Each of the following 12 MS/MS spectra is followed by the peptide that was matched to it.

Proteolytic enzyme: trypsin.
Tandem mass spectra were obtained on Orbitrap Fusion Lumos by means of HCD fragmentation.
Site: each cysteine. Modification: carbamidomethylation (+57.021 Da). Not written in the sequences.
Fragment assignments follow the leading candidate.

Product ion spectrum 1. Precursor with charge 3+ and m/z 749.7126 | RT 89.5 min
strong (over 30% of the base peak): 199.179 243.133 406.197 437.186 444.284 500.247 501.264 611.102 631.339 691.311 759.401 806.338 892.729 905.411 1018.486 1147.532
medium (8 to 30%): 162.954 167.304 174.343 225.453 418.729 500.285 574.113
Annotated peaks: 243.133 -> internal LE | 500.247 -> b5-H2O | 631.339 -> b6 | 691.311 -> y5 | 759.401 -> b7 | 806.338 -> y6 | 905.411 -> y7 | 1018.486 -> y8 | 1147.532 -> y9
ID: M[+15.9949]LASVLQLEVEIVDENLCR (confidence 90%)
Modified residues: oxidation on M1
Error: -5.6 ppm
Neutral mass: 2246.116 Da

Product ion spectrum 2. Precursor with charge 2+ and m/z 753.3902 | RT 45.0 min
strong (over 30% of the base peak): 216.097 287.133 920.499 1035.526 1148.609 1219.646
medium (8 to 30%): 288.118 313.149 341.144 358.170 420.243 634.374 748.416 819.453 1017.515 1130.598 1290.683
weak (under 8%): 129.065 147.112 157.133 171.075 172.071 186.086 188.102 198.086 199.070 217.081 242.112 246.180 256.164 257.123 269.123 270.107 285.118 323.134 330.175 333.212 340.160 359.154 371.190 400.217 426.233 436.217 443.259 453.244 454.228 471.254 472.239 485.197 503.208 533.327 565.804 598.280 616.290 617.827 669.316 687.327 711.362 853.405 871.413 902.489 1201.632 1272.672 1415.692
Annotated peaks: 147.112 -> y1 | 186.086 -> internal NA | 188.102 -> a2 | 198.086 -> b2-H2O | 199.070 -> b2-NH3 | 216.097 -> b2 | 217.081 -> internal DT | 246.180 -> y2 | 256.164 -> internal AAL | 257.123 -> internal NAA | 269.123 -> b3-H2O | 270.107 -> b3-NH3 | 287.133 -> b3 | 288.118 -> internal DTA | 330.175 -> a4 | 333.212 -> y3 | 340.160 -> b4-H2O | 341.144 -> b4-NH3 | 358.170 -> b4 | 371.190 -> internal AALD | 400.217 -> internal ANTI | 420.243 -> y4 | 443.259 -> a5 | 453.244 -> b5-H2O | 454.228 -> b5-NH3 | 471.254 -> b5 | 533.327 -> y5 | 565.804 -> y11-H2O++ | 634.374 -> y6 | 669.316 -> b7-H2O | 687.327 -> b7 | 748.416 -> y7 | 819.453 -> y8 | 902.489 -> y9-H2O | 920.499 -> y9 | 1017.515 -> y10-H2O | 1035.526 -> y10 | 1130.598 -> y11-H2O | 1148.609 -> y11 | 1201.632 -> y12-H2O | 1219.646 -> y12 | 1272.672 -> y13-H2O | 1290.683 -> y13
ID: TNAALDTANTISSVK (confidence 99%)
Modified residues: none
Error: -4.9 ppm
Neutral mass: 1504.766 Da

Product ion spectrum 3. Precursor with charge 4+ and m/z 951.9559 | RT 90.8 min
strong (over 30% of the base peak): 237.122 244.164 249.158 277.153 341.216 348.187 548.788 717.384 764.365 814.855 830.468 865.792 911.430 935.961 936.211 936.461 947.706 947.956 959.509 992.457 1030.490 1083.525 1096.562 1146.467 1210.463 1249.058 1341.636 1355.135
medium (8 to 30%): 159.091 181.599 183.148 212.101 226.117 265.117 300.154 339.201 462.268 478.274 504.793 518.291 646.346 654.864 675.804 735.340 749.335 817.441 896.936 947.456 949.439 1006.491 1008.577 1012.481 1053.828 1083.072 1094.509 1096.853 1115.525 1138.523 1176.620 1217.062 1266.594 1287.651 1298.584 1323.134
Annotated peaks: 348.187 -> y3 | 518.291 -> y5 | 548.788 -> y10++ | 646.346 -> y6 | 654.864 -> y12++ | 717.384 -> y7 | 830.468 -> y8 | 865.792 -> y23+++ | 935.961 -> precursor-CH4SO++++ | 936.211 -> precursor-CH4SO++++ 13C | 936.461 -> precursor-CH4SO++++ 13C2 | 947.456 -> precursor-H2O++++ | 947.706 -> precursor-NH3++++ | 947.956 -> precursor-NH3++++ 13C | 949.439 -> b24+++ | 959.509 -> y9 | 992.457 -> b25+++ | 1053.828 -> b27+++ | 1083.072 -> y19++ | 1096.562 -> y10 | 1115.525 -> b29+++ | 1146.467 -> b10-CH4SO | 1210.463 -> b10 | 1249.058 -> b21++ | 1298.584 -> b22++ | 1355.135 -> b23++
ID: EREM[+15.9949]FGAEEDPFSVLTERELDVLHELAQGLSNK (confidence 90%)
Modified residues: oxidation on M4
Error: -9.6 ppm
Neutral mass: 3803.794 Da

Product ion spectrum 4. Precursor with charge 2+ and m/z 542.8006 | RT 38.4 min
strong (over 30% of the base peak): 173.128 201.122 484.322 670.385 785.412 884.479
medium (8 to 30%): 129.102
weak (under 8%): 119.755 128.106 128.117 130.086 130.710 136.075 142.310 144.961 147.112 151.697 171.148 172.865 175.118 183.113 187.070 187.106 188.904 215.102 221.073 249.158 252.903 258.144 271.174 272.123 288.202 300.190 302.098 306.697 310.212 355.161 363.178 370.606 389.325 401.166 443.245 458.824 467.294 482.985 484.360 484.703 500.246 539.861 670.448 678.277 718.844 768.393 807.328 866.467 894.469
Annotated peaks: 173.128 -> a2 | 175.118 -> y1 | 183.113 -> b2-H2O | 187.070 -> internal GE | 187.106 -> internal VD-CO | 201.122 -> b2 | 215.102 -> internal VD | 271.174 -> y2-NH3 | 272.123 -> internal VDG | 288.202 -> y2 | 300.190 -> b3 | 302.098 -> internal DGE | 310.212 -> internal PVL | 401.166 -> internal VDGE | 467.294 -> y4-NH3 | 484.322 -> y4 | 670.385 -> y6 | 785.412 -> y7 | 866.467 -> y8-H2O | 884.479 -> y8
ID: TVVDGEPVLR (confidence 99%)
Modified residues: none
Error: -5.3 ppm
Neutral mass: 1083.587 Da

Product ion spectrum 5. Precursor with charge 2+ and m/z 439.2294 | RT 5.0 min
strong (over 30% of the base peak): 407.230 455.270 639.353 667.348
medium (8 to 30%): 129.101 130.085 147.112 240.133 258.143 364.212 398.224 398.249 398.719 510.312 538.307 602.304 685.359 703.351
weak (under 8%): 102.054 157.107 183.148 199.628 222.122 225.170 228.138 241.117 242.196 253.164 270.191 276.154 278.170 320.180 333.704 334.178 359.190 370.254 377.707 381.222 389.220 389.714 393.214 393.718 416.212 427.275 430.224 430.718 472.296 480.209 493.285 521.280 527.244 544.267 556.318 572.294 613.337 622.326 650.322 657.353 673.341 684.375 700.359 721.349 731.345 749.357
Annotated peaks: 102.054 -> immonium E | 129.101 -> y1-H2O | 130.085 -> y1-NH3 | 147.112 -> y1 | 228.138 -> b4++ | 242.196 -> a2 | 253.164 -> b2-NH3 | 258.143 -> y2-H2O | 270.191 -> b2 | 276.154 -> y2 | 359.190 -> y3-CH4SO | 370.254 -> a3 | 381.222 -> b3-NH3 | 398.249 -> b3 | 407.230 -> precursor-CH4SO++ | 416.212 -> y4-CH4SO | 427.275 -> a4 | 430.224 -> precursor-H2O++ | 430.718 -> precursor-NH3++ | 455.270 -> b4 | 480.209 -> y4 | 538.307 -> b5-CH4SO | 544.267 -> y5-CH4SO | 602.304 -> b5 | 657.353 -> y6-CH4SO | 667.348 -> b6-CH4SO | 703.351 -> a6 | 721.349 -> y6 | 731.345 -> b6
ID: RIQGM[+15.9949]EK (confidence 99%)
Modified residues: oxidation on M5
Error: -5.1 ppm
Neutral mass: 876.444 Da

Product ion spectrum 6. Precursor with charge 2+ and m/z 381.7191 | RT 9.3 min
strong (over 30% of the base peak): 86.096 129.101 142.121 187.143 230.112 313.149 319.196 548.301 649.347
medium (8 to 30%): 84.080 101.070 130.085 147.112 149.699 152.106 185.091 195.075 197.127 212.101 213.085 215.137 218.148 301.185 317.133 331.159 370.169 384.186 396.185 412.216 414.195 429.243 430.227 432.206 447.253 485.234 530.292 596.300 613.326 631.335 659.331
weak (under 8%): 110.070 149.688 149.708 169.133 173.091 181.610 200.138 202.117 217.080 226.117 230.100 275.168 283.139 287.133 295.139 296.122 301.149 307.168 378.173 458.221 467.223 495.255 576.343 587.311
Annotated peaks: 84.080 -> immonium K-NH3 | 86.096 -> immonium L/I | 101.070 -> immonium Q | 129.101 -> y1-H2O | 130.085 -> y1-NH3 | 147.112 -> y1 | 173.091 -> internal TA | 187.143 -> a2 | 197.127 -> b2-H2O | 200.138 -> y2-H2O | 202.117 -> internal TQ-CO | 212.101 -> internal TQ-H2O | 215.137 -> b2 | 218.148 -> y2 | 230.112 -> internal TQ | 283.139 -> internal QTA-H2O | 301.149 -> internal QTA | 301.185 -> y3-H2O | 313.149 -> internal TTQ-H2O | 319.196 -> y3 | 331.159 -> internal TTQ | 429.243 -> y4-H2O | 430.227 -> y4-NH3 | 432.206 -> internal TTQT | 447.253 -> y4 | 530.292 -> y5-H2O | 548.301 -> y5 | 631.335 -> y6-H2O | 649.347 -> y6
ID: ITTQTAK (confidence 99%)
Modified residues: none
Error: -6.1 ppm
Neutral mass: 761.424 Da

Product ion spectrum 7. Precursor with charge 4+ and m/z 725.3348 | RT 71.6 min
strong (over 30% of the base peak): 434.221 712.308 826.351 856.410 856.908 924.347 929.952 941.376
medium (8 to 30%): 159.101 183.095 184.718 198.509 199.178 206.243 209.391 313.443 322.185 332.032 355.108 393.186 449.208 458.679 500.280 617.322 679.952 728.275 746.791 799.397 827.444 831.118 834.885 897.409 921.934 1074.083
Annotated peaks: 322.185 -> b3 | 434.221 -> y4 | 449.208 -> b8++ | 712.308 -> y6 | 826.351 -> y7 | 856.410 -> b15++ | 897.409 -> b8 | 924.347 -> y8-NH3 | 941.376 -> y8
ID: IAHELM[+15.9949]ADLEKETVDFVDNYDGTEK (confidence 90%)
Modified residues: oxidation on M6
Error: -6.1 ppm
Neutral mass: 2897.310 Da

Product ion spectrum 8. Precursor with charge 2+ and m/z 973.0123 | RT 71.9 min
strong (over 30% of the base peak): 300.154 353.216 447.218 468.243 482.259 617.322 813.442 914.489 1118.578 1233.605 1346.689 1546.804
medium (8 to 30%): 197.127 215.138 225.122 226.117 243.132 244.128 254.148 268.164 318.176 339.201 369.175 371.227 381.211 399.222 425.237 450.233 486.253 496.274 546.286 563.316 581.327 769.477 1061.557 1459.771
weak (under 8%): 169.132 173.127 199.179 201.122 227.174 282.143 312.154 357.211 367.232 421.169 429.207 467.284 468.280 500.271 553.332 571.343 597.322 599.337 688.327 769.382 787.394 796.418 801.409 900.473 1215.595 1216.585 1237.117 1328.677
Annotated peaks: 169.132 -> internal PV-CO | 173.127 -> internal SI-CO | 197.127 -> internal PV | 199.179 -> internal II-CO | 201.122 -> internal SI | 215.138 -> a2 | 225.122 -> b2-H2O | 227.174 -> internal II | 243.132 -> b2 | 244.128 -> y2-NH3 | 268.164 -> internal PVA | 282.143 -> b3-H2O | 300.154 -> b3 | 318.176 -> y3 | 357.211 -> internal LGVS | 367.232 -> internal PVAV | 371.227 -> a4 | 381.211 -> b4-H2O | 399.222 -> b4 | 421.169 -> internal DGFT | 429.207 -> y4-H2O | 447.218 -> y4 | 468.243 -> b5-H2O | 486.253 -> b5 | 496.274 -> internal PVAVE | 546.286 -> y5 | 571.343 -> a6 | 581.327 -> b6-H2O | 599.337 -> b6 | 617.322 -> y6 | 796.418 -> y8-NH3 | 813.442 -> y8 | 914.489 -> y9 | 1061.557 -> y10 | 1118.578 -> y11 | 1215.595 -> y12-H2O | 1216.585 -> y12-NH3 | 1233.605 -> y12 | 1328.677 -> y13-H2O | 1346.689 -> y13 | 1459.771 -> y14 | 1546.804 -> y15
ID: ELGVSIIDGFTPVAVEGNK (confidence 99%)
Modified residues: none
Error: -5.3 ppm
Neutral mass: 1944.010 Da

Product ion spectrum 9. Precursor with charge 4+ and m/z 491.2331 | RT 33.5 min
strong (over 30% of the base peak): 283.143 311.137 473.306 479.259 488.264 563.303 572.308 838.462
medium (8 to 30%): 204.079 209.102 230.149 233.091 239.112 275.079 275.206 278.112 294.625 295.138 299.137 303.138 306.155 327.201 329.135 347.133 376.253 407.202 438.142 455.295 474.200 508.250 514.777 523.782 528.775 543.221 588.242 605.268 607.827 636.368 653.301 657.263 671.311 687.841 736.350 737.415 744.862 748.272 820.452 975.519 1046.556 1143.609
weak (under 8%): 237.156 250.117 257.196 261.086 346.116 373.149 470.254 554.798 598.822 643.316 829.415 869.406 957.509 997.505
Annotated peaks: 209.102 -> internal AH | 230.149 -> internal TK | 237.156 -> y4++ | 239.112 -> internal HT | 250.117 -> internal YN-CO | 257.196 -> y2-H2O | 275.079 -> internal NC | 275.206 -> y2 | 278.112 -> internal YN | 283.143 -> a2 | 306.155 -> internal PAH | 311.137 -> b2 | 327.201 -> internal PTK | 346.116 -> internal NCA | 376.253 -> y3 | 407.202 -> internal PAHT | 438.142 -> internal YNC | 455.295 -> y4-H2O | 473.306 -> y4 | 474.200 -> b3 | 479.259 -> y8-H2O++ | 488.264 -> y8++ | 508.250 -> internal PAHTT | 514.777 -> y9-H2O++ | 523.782 -> y9++ | 563.303 -> y10-H2O++ | 572.308 -> y10++ | 588.242 -> b4 | 598.822 -> y11-H2O++ | 607.827 -> y11++ | 636.368 -> y5 | 671.311 -> internal PAHTTY | 687.841 -> y12++ | 736.350 -> y13-NH3++ | 737.415 -> y6 | 744.862 -> y13++ | 748.272 -> b5 | 820.452 -> y7-H2O | 838.462 -> y7 | 957.509 -> y8-H2O | 975.519 -> y8 | 1046.556 -> y9 | 1143.609 -> y10
ID: FYYNCAPAHTTYPTKK (confidence 99%)
Modified residues: only the fixed ones
Error: -5.5 ppm
Neutral mass: 1960.903 Da

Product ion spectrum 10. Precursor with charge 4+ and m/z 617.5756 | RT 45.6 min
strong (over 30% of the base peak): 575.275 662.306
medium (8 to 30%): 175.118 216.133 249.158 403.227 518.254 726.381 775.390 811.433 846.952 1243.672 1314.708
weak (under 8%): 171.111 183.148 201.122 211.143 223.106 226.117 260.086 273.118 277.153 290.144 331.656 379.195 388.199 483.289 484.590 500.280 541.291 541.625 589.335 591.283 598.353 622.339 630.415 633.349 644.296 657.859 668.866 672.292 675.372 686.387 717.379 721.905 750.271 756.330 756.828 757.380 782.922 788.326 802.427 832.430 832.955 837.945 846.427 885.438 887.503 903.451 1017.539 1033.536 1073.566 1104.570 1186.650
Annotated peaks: 171.111 -> internal AV | 175.118 -> y1 | 183.148 -> internal PI-CO | 201.122 -> internal IS | 211.143 -> internal PI | 216.133 -> internal SK | 223.106 -> a2 | 260.086 -> internal SGD | 273.118 -> y2-NH3 | 290.144 -> y2 | 331.656 -> y6++ | 379.195 -> b3 | 388.199 -> y7++ | 403.227 -> y3 | 483.289 -> internal PISGK | 484.590 -> b14+++ | 518.254 -> y4 | 541.291 -> b16+++ | 541.625 -> b16+++ 13C | 575.275 -> y5 | 589.335 -> b5 | 591.283 -> internal PHAVAD | 633.349 -> b12++ | 644.296 -> y6-H2O | 662.306 -> y6 | 668.866 -> b13++ | 717.379 -> b14-H2O++ | 726.381 -> b14++ | 757.380 -> y7-H2O | 775.390 -> y7 | 782.922 -> b15++ | 802.427 -> b16-H2O++ | 811.433 -> b16++ | 837.945 -> b17-H2O++ | 846.427 -> y8 | 846.952 -> b17++ | 885.438 -> y9-H2O | 903.451 -> y9
ID: YSKPISGKPHAVADLGALSGDLDR (confidence 99%)
Modified residues: none
Error: -5.4 ppm
Neutral mass: 2466.273 Da

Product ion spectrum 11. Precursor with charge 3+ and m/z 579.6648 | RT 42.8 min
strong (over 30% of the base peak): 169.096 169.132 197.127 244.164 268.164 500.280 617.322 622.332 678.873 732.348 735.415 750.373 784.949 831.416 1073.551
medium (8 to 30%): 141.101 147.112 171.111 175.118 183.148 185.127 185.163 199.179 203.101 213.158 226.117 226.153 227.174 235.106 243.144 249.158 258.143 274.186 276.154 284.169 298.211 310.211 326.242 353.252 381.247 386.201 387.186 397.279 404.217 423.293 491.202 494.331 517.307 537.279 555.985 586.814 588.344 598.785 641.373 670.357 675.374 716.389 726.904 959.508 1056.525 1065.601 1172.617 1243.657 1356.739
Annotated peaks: 141.101 -> a2 | 147.112 -> y1 | 169.096 -> b2 | 169.132 -> internal PV-CO | 171.111 -> internal AV | 185.127 -> internal LA | 185.163 -> internal VI-CO | 197.127 -> internal PV | 199.179 -> internal IL-CO | 213.158 -> internal VI | 227.174 -> internal IL | 243.144 -> internal NK | 258.143 -> y2-H2O | 268.164 -> b3 | 276.154 -> y2 | 298.211 -> internal ILA | 310.211 -> internal PVI | 326.242 -> internal VIL | 353.252 -> a4 | 381.247 -> b4 | 386.201 -> y3-H2O | 387.186 -> y3-NH3 | 397.279 -> internal VILA | 423.293 -> internal PVIL | 494.331 -> b5 | 537.279 -> y9++ | 555.985 -> y15+++ | 586.814 -> y10++ | 617.322 -> y5 | 622.332 -> y11++ | 670.357 -> y12-NH3++ | 678.873 -> y12++ | 726.904 -> y13-NH3++ | 732.348 -> y6 | 735.415 -> y13++ | 784.949 -> y14++ | 831.416 -> y7 | 959.508 -> y8 | 1056.525 -> y9-NH3 | 1073.551 -> y9 | 1172.617 -> y10 | 1243.657 -> y11 | 1356.739 -> y12
ID: APVILAVNKVDNVQEK (confidence 99%)
Modified residues: none
Error: -6.1 ppm
Neutral mass: 1735.973 Da

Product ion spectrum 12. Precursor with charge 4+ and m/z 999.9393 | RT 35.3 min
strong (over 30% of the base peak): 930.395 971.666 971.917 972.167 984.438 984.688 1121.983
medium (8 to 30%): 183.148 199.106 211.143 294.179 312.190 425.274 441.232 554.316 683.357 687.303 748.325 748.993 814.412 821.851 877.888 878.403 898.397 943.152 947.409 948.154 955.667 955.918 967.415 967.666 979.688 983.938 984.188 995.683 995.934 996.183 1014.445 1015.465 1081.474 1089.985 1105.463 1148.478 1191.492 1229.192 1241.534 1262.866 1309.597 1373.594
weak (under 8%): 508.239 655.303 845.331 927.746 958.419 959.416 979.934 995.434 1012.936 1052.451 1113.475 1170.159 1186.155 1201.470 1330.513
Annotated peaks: 183.148 -> a2 | 211.143 -> b2 | 294.179 -> b3-H2O | 312.190 -> b3 | 425.274 -> b4 | 441.232 -> internal PTLE | 508.239 -> y9++ | 554.316 -> b5 | 655.303 -> y12-CH4SO++ | 683.357 -> b6 | 687.303 -> y12++ | 748.325 -> y20+++ | 814.412 -> y8-CH4SO | 877.888 -> b16++ | 878.403 -> y8 | 898.397 -> y16-CH4SO++ | 930.395 -> y16++ | 947.409 -> y34++++ | 958.419 -> b8 | 959.416 -> b8 13C | 971.666 -> y35++++ | 971.917 -> y35++++ 13C | 972.167 -> y35++++ 13C2 | 983.938 -> precursor-CH4SO++++ | 984.188 -> precursor-CH4SO++++ 13C | 984.438 -> precursor-CH4SO++++ 13C2 | 984.688 -> precursor-CH4SO++++ 13C3 | 995.434 -> precursor-H2O++++ | 995.683 -> precursor-NH3++++ | 995.934 -> precursor-NH3++++ 13C | 996.183 -> precursor-NH3++++ 13C2 | 1015.465 -> y9 | 1089.985 -> y20-CH4SO++ | 1105.463 -> y30+++ | 1113.475 -> y20-NH3++ | 1121.983 -> y20++ | 1148.478 -> y31+++ | 1191.492 -> y32+++ | 1229.192 -> y33+++ | 1262.866 -> y34+++ | 1309.597 -> y12-CH4SO | 1373.594 -> y12
ID: IPTLEECDVCHGSGAKPGTQPQTCPTCHGSGQVQM[+15.9949]R (confidence 90%)
Modified residues: oxidation on M35
Error: -4.0 ppm
Neutral mass: 3995.728 Da